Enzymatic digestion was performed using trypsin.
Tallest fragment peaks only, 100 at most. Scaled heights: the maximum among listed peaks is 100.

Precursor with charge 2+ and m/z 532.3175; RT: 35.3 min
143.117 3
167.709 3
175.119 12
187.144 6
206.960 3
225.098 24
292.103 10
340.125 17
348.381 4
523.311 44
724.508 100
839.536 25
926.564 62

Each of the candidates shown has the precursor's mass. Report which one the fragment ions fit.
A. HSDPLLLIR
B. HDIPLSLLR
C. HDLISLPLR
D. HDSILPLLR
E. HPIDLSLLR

Best fit: A
Matched b and y ions stand at 6 for A, 2 for B, 2 for C, 4 for D and 2 for E.

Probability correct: 99%
Annotated peaks: y1 (175.12), b2 (225.10), b3 (340.13), prec-H2O²⁺ (523.31), y6 (724.51), y7 (839.54), y8 (926.56)